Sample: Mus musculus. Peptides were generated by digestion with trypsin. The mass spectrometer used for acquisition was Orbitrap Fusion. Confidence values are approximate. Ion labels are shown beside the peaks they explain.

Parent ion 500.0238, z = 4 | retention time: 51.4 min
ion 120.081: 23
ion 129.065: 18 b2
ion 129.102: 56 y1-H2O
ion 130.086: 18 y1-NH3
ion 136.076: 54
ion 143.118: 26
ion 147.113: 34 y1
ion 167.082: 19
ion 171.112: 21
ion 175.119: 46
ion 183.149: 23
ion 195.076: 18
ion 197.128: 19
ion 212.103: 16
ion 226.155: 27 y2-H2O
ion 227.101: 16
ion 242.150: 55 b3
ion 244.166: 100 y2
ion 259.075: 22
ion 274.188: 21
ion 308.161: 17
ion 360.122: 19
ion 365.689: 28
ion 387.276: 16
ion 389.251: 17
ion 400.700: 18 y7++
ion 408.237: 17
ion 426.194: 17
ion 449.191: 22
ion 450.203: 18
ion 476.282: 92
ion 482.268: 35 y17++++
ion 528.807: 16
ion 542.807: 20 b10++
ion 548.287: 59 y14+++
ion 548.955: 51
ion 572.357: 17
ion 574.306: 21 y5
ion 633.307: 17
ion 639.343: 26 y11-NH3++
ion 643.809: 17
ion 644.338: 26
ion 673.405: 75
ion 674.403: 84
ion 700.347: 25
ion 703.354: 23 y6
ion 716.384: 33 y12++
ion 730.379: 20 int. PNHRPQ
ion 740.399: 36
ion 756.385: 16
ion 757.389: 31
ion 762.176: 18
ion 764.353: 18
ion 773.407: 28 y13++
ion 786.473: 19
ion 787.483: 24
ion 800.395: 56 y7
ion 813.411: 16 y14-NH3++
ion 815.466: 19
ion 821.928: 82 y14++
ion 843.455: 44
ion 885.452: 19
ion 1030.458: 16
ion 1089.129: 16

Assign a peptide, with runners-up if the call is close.
AGLLPNHRPQLPEGC(cam)LPK
Conf.: 0.99